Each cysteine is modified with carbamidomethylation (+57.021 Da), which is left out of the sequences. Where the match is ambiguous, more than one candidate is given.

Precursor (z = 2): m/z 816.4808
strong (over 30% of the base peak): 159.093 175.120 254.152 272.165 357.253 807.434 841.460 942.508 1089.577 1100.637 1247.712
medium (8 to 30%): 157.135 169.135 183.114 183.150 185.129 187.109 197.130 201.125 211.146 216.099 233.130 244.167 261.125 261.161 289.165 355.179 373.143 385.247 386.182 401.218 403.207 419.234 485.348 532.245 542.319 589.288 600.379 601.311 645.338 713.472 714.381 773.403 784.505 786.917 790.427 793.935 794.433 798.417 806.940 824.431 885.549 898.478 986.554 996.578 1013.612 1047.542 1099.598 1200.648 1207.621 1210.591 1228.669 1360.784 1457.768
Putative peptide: LSALFSQTALDKPLK
Certainty: fairly high
Close rivals: none
Modifications: none
Formula: C75H126N18O22
Theoretical neutral mass: 1630.9294 Da
Precursor error: +10.8 ppm
Protein: Aminopeptidase (101743240, I3VR81)
Order not shown by the fragments: L1-S2, P13-K15
What each peak is: 183.114: b2-H2O, 201.125: b2, 244.167: a3, 254.152: b3-H2O, 272.165: b3, 357.253: y3, 385.247: b4, 419.234: internal SALF, 485.348: y4, 542.319: y10-NH3++, 600.379: y5, 713.472: y6, 784.505: y7, 885.549: y8, 996.578: y9-NH3, 1013.612: y9, 1100.637: y10, 1247.712: y11, 1360.784: y12

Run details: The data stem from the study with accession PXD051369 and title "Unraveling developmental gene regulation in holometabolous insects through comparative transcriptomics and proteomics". Taxon: Bombyx mori. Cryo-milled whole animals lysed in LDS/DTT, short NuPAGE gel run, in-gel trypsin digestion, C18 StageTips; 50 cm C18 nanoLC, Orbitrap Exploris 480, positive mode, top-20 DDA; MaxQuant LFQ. Sample details: material: whole animal; time: egg, freshly laid (white); stage: egg. Digestion protease: trypsin. Spectra from Orbitrap Exploris 480, fragmentation method HCD.